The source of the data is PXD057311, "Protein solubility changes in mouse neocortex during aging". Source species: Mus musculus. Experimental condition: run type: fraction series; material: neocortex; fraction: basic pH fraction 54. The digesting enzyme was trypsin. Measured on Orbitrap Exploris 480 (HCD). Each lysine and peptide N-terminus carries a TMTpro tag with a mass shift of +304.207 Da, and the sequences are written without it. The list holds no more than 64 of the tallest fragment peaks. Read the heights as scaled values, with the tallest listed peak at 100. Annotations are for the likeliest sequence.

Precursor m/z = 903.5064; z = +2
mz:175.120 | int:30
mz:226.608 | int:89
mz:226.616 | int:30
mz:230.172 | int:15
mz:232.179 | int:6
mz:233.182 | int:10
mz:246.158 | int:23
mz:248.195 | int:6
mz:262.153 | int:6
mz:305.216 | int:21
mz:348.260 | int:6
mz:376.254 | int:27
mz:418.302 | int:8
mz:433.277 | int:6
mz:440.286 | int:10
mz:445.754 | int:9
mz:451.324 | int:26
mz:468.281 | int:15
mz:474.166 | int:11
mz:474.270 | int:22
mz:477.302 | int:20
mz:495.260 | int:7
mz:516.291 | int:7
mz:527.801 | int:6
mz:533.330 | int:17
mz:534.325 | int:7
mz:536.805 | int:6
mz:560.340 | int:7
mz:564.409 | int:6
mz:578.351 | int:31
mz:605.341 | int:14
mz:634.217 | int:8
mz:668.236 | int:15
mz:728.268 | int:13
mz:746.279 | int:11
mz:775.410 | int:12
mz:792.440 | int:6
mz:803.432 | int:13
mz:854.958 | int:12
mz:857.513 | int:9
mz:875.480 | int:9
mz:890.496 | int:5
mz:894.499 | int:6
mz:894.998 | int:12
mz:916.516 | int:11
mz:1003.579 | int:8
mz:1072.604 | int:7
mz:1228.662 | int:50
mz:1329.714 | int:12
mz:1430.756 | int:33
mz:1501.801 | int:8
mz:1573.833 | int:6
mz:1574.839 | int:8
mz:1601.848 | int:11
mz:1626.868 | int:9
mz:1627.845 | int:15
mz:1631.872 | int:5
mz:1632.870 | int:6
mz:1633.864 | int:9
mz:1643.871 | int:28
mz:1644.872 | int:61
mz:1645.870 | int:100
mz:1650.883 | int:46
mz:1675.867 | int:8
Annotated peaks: [(175.120, "y1"), (246.158, "y2"), (305.216, "whole tag"), (348.260, "a1"), (376.254, "b1"), (474.270, "y4"), (477.302, "b2"), (560.340, "b3-18"), (578.351, "b3"), (803.432, "y7"), (890.496, "b6"), (894.499, "precursor-18^2+"), (894.998, "precursor-17^2+"), (916.516, "y8"), (1003.579, "b7"), (1072.604, "b8-18"), (1228.662, "y11"), (1329.714, "y12"), (1430.756, "y13")]
Rank 1: ATTPSQLSIEVEAR
P(correct): 99%
Other contenders: none close
Modified residues: only the fixed ones
Elemental formula: C71[13C]7H133N19[15N]2O27
Error: +7.0 ppm
Intensity explained: 32%
Cleavages seen: 8 of 13